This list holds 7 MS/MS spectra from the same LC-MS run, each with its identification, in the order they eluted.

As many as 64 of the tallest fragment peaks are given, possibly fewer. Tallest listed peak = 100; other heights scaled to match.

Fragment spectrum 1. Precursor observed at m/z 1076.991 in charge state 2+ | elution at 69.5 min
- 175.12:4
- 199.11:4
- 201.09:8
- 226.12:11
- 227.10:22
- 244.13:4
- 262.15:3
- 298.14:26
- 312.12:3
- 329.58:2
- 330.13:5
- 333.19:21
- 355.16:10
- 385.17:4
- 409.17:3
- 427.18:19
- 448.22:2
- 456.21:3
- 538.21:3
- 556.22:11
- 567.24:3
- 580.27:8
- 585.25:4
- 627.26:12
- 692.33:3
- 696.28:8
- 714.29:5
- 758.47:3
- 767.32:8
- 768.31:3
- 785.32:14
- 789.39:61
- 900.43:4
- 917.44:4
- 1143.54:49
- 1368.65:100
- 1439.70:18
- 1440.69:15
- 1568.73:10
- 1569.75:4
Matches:
- ASPEAEEAPQPEQPPFDASR (99%)
Explained intensity: 93%
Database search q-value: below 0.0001
Fragment assignments:
- 175.12:4 [y1]
- 199.11:4 [internal PE-28]
- 201.09:8 [internal EA]
- 226.12:11 [internal PQ]
- 227.10:22 [internal PE]
- 244.13:4 [?]
- 262.15:3 [y2]
- 298.14:26 [internal PEA]
- 312.12:3 [internal EAE-18]
- 329.58:2 [?]
- 330.13:5 [internal EAE]
- 333.19:21 [y3]
- 355.16:10 [internal QPE]
- 385.17:4 [b4]
- 409.17:3 [?]
- 427.18:19 [internal PEAE]
- 448.22:2 [y4]
- 456.21:3 [b5]
- 538.21:3 [?]
- 556.22:11 [internal PEAEE]
- 567.24:3 [b6-18]
- 580.27:8 [internal PQPEQ]
- 585.25:4 [b6]
- 627.26:12 [internal PEAEEA]
- 692.33:3 [y6]
- 696.28:8 [b7-18]
- 714.29:5 [b7]
- 758.47:3 [?]
- 767.32:8 [b8-18]
- 768.31:3 [?]
- 785.32:14 [b8]
- 789.39:61 [y7]
- 900.43:4 [y8-17]
- 917.44:4 [y8]
- 1143.54:49 [y10]
- 1368.65:100 [y12]
- 1439.70:18 [y13]
- 1440.69:15 [?]
- 1568.73:10 [y14]
- 1569.75:4 [?]

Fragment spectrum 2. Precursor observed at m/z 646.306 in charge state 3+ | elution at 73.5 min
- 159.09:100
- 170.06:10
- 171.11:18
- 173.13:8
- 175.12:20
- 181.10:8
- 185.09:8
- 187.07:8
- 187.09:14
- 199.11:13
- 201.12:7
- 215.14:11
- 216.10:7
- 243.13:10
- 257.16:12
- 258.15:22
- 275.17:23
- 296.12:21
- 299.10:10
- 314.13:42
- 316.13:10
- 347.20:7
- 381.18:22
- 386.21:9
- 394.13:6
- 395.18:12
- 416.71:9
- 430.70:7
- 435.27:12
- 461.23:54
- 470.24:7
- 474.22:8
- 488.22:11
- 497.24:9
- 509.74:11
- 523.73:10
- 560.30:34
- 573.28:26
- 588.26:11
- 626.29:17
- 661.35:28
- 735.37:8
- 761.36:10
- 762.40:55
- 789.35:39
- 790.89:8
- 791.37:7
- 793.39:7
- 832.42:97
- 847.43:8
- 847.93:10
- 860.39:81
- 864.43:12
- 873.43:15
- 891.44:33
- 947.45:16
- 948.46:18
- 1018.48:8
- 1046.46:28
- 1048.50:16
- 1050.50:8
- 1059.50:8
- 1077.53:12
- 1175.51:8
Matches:
- APGRDEYAWETTVGEQK (99%)
Explained intensity: 56%
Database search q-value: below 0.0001
Fragment assignments:
- 159.09:100 [immonium W]
- 170.06:10 [?]
- 171.11:18 [?]
- 173.13:8 [internal TV-28]
- 175.12:20 [?]
- 181.10:8 [?]
- 185.09:8 [?]
- 187.07:8 [internal GE]
- 187.09:14 [?]
- 199.11:13 [?]
- 201.12:7 [internal TV]
- 215.14:11 [?]
- 216.10:7 [?]
- 243.13:10 [?]
- 257.16:12 [y2-18]
- 258.15:22 [y2-17]
- 275.17:23 [y2]
- 296.12:21 [?]
- 299.10:10 [?]
- 314.13:42 [?]
- 316.13:10 [internal WE]
- 347.20:7 [?]
- 381.18:22 [?]
- 386.21:9 [y3-18]
- 394.13:6 [?]
- 395.18:12 [b7^2+]
- 416.71:9 [?]
- 430.70:7 [b8^2+]
- 435.27:12 [?]
- 461.23:54 [y4]
- 470.24:7 [?]
- 474.22:8 [?]
- 488.22:11 [?]
- 497.24:9 [b5]
- 509.74:11 [?]
- 523.73:10 [b9^2+]
- 560.30:34 [y5]
- 573.28:26 [?]
- 588.26:11 [b10^2+]
- 626.29:17 [b6]
- 661.35:28 [y6]
- 735.37:8 [?]
- 761.36:10 [a7]
- 762.40:55 [y7]
- 789.35:39 [b7]
- 790.89:8 [?]
- 791.37:7 [?]
- 793.39:7 [?]
- 832.42:97 [?]
- 847.43:8 [?]
- 847.93:10 [?]
- 860.39:81 [b8]
- 864.43:12 [?]
- 873.43:15 [y8-18]
- 891.44:33 [y8]
- 947.45:16 [?]
- 948.46:18 [?]
- 1018.48:8 [a9]
- 1046.46:28 [b9]
- 1048.50:16 [?]
- 1050.50:8 [?]
- 1059.50:8 [y9-18]
- 1077.53:12 [y9]
- 1175.51:8 [b10]

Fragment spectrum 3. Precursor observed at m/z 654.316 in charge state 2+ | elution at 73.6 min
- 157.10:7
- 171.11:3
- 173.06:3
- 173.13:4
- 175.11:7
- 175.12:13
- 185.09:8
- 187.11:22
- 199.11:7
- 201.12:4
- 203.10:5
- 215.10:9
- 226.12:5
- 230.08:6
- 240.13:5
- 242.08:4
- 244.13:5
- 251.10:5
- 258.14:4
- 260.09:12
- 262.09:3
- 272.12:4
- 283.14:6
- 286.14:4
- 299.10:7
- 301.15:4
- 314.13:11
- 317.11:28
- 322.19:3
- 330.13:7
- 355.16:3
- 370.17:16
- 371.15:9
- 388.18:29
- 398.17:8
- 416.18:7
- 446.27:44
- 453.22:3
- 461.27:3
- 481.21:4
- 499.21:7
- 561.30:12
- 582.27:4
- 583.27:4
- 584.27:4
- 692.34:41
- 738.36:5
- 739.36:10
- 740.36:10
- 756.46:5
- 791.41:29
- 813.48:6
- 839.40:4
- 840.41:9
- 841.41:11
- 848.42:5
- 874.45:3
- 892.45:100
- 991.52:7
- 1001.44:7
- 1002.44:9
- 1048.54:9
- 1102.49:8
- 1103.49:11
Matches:
- SGDGVTVMDGTLR (99%)
Explained intensity: 60%
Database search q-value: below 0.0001
Fragment assignments:
- 157.10:7 [internal GV]
- 171.11:3 [?]
- 173.06:3 [internal GD]
- 173.13:4 [internal VT-28]
- 175.11:7 [?]
- 175.12:13 [y1]
- 185.09:8 [?]
- 187.11:22 [?]
- 199.11:7 [?]
- 201.12:4 [internal VT]
- 203.10:5 [?]
- 215.10:9 [?]
- 226.12:5 [?]
- 230.08:6 [internal GDG]
- 240.13:5 [internal GVT-18]
- 242.08:4 [b3-18]
- 244.13:5 [?]
- 251.10:5 [?]
- 258.14:4 [internal GVT]
- 260.09:12 [b3]
- 262.09:3 [?]
- 272.12:4 [internal DGV]
- 283.14:6 [?]
- 286.14:4 [?]
- 299.10:7 [b4-18]
- 301.15:4 [?]
- 314.13:11 [?]
- 317.11:28 [b4]
- 322.19:3 [?]
- 330.13:7 [?]
- 355.16:3 [?]
- 370.17:16 [?]
- 371.15:9 [?]
- 388.18:29 [a5]
- 398.17:8 [b5-18]
- 416.18:7 [b5]
- 446.27:44 [y4]
- 453.22:3 [?]
- 461.27:3 [?]
- 481.21:4 [?]
- 499.21:7 [b6-18]
- 561.30:12 [y5]
- 582.27:4 [?]
- 583.27:4 [?]
- 584.27:4 [?]
- 692.34:41 [y6]
- 738.36:5 [?]
- 739.36:10 [?]
- 740.36:10 [?]
- 756.46:5 [?]
- 791.41:29 [y7]
- 813.48:6 [?]
- 839.40:4 [?]
- 840.41:9 [?]
- 841.41:11 [?]
- 848.42:5 [?]
- 874.45:3 [y8-18]
- 892.45:100 [y8]
- 991.52:7 [y9]
- 1001.44:7 [?]
- 1002.44:9 [?]
- 1048.54:9 [y10]
- 1102.49:8 [?]
- 1103.49:11 [?]

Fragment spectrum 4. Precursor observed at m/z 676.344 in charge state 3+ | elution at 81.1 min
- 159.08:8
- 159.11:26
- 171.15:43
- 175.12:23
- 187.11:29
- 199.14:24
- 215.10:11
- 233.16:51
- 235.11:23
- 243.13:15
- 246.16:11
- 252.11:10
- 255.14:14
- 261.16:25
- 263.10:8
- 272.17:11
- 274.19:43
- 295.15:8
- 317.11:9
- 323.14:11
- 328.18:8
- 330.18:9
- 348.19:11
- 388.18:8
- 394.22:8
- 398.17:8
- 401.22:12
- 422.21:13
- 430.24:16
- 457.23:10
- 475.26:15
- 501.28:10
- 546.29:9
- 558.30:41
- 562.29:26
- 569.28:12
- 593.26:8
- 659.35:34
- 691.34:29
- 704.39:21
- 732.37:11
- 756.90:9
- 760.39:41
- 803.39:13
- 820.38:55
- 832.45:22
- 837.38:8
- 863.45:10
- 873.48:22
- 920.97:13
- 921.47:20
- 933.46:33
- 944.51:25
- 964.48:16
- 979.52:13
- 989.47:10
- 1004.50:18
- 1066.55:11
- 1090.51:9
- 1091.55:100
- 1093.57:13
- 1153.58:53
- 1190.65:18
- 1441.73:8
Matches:
- VSDGGVAGGHVFALTTGASAPR (90%)
Explained intensity: 34%
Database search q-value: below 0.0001
Fragment assignments:
- 159.08:8 [?]
- 159.11:26 [a2]
- 171.15:43 [?]
- 175.12:23 [y1]
- 187.11:29 [b2]
- 199.14:24 [?]
- 215.10:11 [?]
- 233.16:51 [?]
- 235.11:23 [?]
- 243.13:15 [?]
- 246.16:11 [?]
- 252.11:10 [internal GGH]
- 255.14:14 [y2-17]
- 261.16:25 [?]
- 263.10:8 [?]
- 272.17:11 [?]
- 274.19:43 [?]
- 295.15:8 [?]
- 317.11:9 [internal SDGG]
- 323.14:11 [internal AGGH]
- 328.18:8 [?]
- 330.18:9 [y7^2+]
- 348.19:11 [?]
- 388.18:8 [?]
- 394.22:8 [?]
- 398.17:8 [b5-18]
- 401.22:12 [?]
- 422.21:13 [?]
- 430.24:16 [y4]
- 457.23:10 [?]
- 475.26:15 [?]
- 501.28:10 [y5]
- 546.29:9 [?]
- 558.30:41 [y6]
- 562.29:26 [?]
- 569.28:12 [?]
- 593.26:8 [?]
- 659.35:34 [y7]
- 691.34:29 [?]
- 704.39:21 [?]
- 732.37:11 [?]
- 756.90:9 [y16^2+]
- 760.39:41 [y8]
- 803.39:13 [?]
- 820.38:55 [?]
- 832.45:22 [?]
- 837.38:8 [b10]
- 863.45:10 [y19^2+]
- 873.48:22 [y9]
- 920.97:13 [y20^2+]
- 921.47:20 [y20^2+ 13C]
- 933.46:33 [?]
- 944.51:25 [y10]
- 964.48:16 [y21^2+]
- 979.52:13 [?]
- 989.47:10 [?]
- 1004.50:18 [?]
- 1066.55:11 [?]
- 1090.51:9 [?]
- 1091.55:100 [?]
- 1093.57:13 [?]
- 1153.58:53 [?]
- 1190.65:18 [y12]
- 1441.73:8 [y15]

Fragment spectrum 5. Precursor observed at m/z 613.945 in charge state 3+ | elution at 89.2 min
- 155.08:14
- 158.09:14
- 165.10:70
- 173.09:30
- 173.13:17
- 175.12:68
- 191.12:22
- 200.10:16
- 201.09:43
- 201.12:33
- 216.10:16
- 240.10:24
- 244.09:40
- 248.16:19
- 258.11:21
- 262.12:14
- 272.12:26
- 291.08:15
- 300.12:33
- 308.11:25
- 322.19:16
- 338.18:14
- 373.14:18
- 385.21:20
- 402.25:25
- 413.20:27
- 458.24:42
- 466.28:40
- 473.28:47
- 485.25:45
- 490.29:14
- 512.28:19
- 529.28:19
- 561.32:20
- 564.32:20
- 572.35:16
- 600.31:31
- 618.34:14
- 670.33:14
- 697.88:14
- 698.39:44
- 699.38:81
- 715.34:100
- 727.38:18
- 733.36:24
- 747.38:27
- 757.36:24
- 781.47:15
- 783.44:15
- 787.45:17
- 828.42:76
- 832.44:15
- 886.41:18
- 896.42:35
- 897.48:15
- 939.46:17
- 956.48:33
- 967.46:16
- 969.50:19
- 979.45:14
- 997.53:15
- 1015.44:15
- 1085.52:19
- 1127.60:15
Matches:
- FC(+57.02)NEEYDALHAELTK (90%)
Explained intensity: 8%
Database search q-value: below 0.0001
Fragment assignments:
- 155.08:14 [?]
- 158.09:14 [?]
- 165.10:70 [?]
- 173.09:30 [?]
- 173.13:17 [?]
- 175.12:68 [?]
- 191.12:22 [?]
- 200.10:16 [?]
- 201.09:43 [?]
- 201.12:33 [?]
- 216.10:16 [?]
- 240.10:24 [?]
- 244.09:40 [?]
- 248.16:19 [y2]
- 258.11:21 [?]
- 262.12:14 [?]
- 272.12:26 [?]
- 291.08:15 [?]
- 300.12:33 [?]
- 308.11:25 [b2]
- 322.19:16 [?]
- 338.18:14 [?]
- 373.14:18 [?]
- 385.21:20 [?]
- 402.25:25 [?]
- 413.20:27 [?]
- 458.24:42 [?]
- 466.28:40 [?]
- 473.28:47 [?]
- 485.25:45 [?]
- 490.29:14 [y4]
- 512.28:19 [?]
- 529.28:19 [?]
- 561.32:20 [y5]
- 564.32:20 [?]
- 572.35:16 [?]
- 600.31:31 [?]
- 618.34:14 [?]
- 670.33:14 [?]
- 697.88:14 [?]
- 698.39:44 [y6]
- 699.38:81 [?]
- 715.34:100 [?]
- 727.38:18 [?]
- 733.36:24 [?]
- 747.38:27 [?]
- 757.36:24 [?]
- 781.47:15 [?]
- 783.44:15 [?]
- 787.45:17 [?]
- 828.42:76 [?]
- 832.44:15 [?]
- 886.41:18 [?]
- 896.42:35 [?]
- 897.48:15 [?]
- 939.46:17 [?]
- 956.48:33 [?]
- 967.46:16 [?]
- 969.50:19 [?]
- 979.45:14 [?]
- 997.53:15 [y9]
- 1015.44:15 [?]
- 1085.52:19 [?]
- 1127.60:15 [?]

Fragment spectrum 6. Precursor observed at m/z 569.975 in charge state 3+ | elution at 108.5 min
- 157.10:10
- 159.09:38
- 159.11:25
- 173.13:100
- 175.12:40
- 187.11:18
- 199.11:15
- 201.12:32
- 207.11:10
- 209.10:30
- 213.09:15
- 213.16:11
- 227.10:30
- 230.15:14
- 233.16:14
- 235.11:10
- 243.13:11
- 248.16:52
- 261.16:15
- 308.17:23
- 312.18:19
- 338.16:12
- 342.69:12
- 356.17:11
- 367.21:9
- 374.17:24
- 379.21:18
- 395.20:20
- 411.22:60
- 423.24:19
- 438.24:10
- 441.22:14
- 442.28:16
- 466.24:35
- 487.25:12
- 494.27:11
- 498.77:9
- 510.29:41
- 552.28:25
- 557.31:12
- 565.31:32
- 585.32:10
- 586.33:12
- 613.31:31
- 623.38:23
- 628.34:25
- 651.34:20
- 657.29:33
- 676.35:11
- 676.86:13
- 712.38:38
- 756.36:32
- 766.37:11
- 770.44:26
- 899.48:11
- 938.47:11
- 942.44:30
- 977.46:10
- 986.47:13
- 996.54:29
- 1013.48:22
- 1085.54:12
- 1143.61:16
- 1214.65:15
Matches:
- VSAVHAFPEFLVYTK (99%)
Explained intensity: 42%
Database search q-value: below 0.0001
Fragment assignments:
- 157.10:10 [?]
- 159.09:38 [?]
- 159.11:25 [a2]
- 173.13:100 [?]
- 175.12:40 [?]
- 187.11:18 [b2]
- 199.11:15 [?]
- 201.12:32 [?]
- 207.11:10 [?]
- 209.10:30 [?]
- 213.09:15 [?]
- 213.16:11 [?]
- 227.10:30 [?]
- 230.15:14 [a3]
- 233.16:14 [?]
- 235.11:10 [?]
- 243.13:11 [?]
- 248.16:52 [y2]
- 261.16:15 [?]
- 308.17:23 [internal AVH]
- 312.18:19 [?]
- 338.16:12 [?]
- 342.69:12 [?]
- 356.17:11 [internal HAF]
- 367.21:9 [?]
- 374.17:24 [internal FPE]
- 379.21:18 [internal AVHA]
- 395.20:20 [internal SAVH]
- 411.22:60 [y3]
- 423.24:19 [?]
- 438.24:10 [?]
- 441.22:14 [?]
- 442.28:16 [?]
- 466.24:35 [?]
- 487.25:12 [internal PEFL]
- 494.27:11 [b5]
- 498.77:9 [y8^2+]
- 510.29:41 [y4]
- 552.28:25 [?]
- 557.31:12 [?]
- 565.31:32 [b6]
- 585.32:10 [?]
- 586.33:12 [internal PEFLV]
- 613.31:31 [?]
- 623.38:23 [y5]
- 628.34:25 [?]
- 651.34:20 [?]
- 657.29:33 [?]
- 676.35:11 [y11^2+]
- 676.86:13 [y11^2+ 13C]
- 712.38:38 [b7]
- 756.36:32 [?]
- 766.37:11 [?]
- 770.44:26 [y6]
- 899.48:11 [y7]
- 938.47:11 [b9]
- 942.44:30 [?]
- 977.46:10 [?]
- 986.47:13 [?]
- 996.54:29 [y8]
- 1013.48:22 [?]
- 1085.54:12 [b10]
- 1143.61:16 [y9]
- 1214.65:15 [y10]
Further peaks fit a co-eluting peptide: SLFSSTAAWVTDEHR (3+, m/z 569.61): 175.12 -> y1, 201.12 -> b2, 312.18 -> y2, 441.22 -> y3, 657.29 -> y5, 756.36 -> y6, 942.44 -> y7, 1013.48 -> y8

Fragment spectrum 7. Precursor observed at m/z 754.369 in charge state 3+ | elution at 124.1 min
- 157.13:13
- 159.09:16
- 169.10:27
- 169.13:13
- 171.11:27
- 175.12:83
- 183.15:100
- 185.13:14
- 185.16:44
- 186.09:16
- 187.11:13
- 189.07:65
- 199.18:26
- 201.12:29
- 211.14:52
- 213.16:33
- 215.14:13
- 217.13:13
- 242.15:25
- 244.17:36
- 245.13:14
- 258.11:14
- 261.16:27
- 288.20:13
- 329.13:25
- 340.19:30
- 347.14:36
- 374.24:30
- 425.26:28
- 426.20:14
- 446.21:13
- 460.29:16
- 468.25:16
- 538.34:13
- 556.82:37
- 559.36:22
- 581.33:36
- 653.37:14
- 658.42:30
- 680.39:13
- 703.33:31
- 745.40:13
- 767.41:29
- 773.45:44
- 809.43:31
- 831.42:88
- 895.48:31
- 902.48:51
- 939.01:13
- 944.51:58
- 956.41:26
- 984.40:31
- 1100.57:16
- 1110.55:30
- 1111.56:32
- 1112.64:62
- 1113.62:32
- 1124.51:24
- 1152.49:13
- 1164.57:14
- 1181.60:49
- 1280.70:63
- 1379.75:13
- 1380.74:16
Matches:
- C(+57.02)SVVWALGQC(+57.02)GVLGADDVLNK (90%)
Explained intensity: 17%
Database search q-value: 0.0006
Fragment assignments:
- 157.13:13 [?]
- 159.09:16 [immonium W]
- 169.10:27 [?]
- 169.13:13 [?]
- 171.11:27 [?]
- 175.12:83 [?]
- 183.15:100 [?]
- 185.13:14 [?]
- 185.16:44 [?]
- 186.09:16 [?]
- 187.11:13 [?]
- 189.07:65 [?]
- 199.18:26 [?]
- 201.12:29 [?]
- 211.14:52 [?]
- 213.16:33 [?]
- 215.14:13 [?]
- 217.13:13 [?]
- 242.15:25 [?]
- 244.17:36 [?]
- 245.13:14 [?]
- 258.11:14 [?]
- 261.16:27 [y2]
- 288.20:13 [?]
- 329.13:25 [b3-18]
- 340.19:30 [?]
- 347.14:36 [b3]
- 374.24:30 [y3]
- 425.26:28 [?]
- 426.20:14 [?]
- 446.21:13 [b4]
- 460.29:16 [?]
- 468.25:16 [?]
- 538.34:13 [?]
- 556.82:37 [?]
- 559.36:22 [?]
- 581.33:36 [?]
- 653.37:14 [?]
- 658.42:30 [?]
- 680.39:13 [?]
- 703.33:31 [b6]
- 745.40:13 [?]
- 767.41:29 [?]
- 773.45:44 [?]
- 809.43:31 [?]
- 831.42:88 [y8]
- 895.48:31 [?]
- 902.48:51 [?]
- 939.01:13 [?]
- 944.51:58 [y9]
- 956.41:26 [?]
- 984.40:31 [?]
- 1100.57:16 [?]
- 1110.55:30 [?]
- 1111.56:32 [?]
- 1112.64:62 [?]
- 1113.62:32 [?]
- 1124.51:24 [?]
- 1152.49:13 [?]
- 1164.57:14 [?]
- 1181.60:49 [?]
- 1280.70:63 [?]
- 1379.75:13 [?]
- 1380.74:16 [?]
Further peaks fit a co-eluting peptide: MGLPIEQLVVATNQNDILHR (3+, m/z 754.41): 175.12 -> y1, 189.07 -> b2, 425.26 -> y3, 538.34 -> y4, 653.37 -> y5, 767.41 -> y6, 895.48 -> y7, 1181.60 -> y10

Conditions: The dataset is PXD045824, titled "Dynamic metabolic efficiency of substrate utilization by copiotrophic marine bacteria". Organisms in this study: Alteromonas macleodii and Ruegeria pomeroyi DSS-3. Sample details: strain: DSS-3; material: cells; medium: acetate. Protease used: trypsin. Instrument used: Orbitrap Fusion.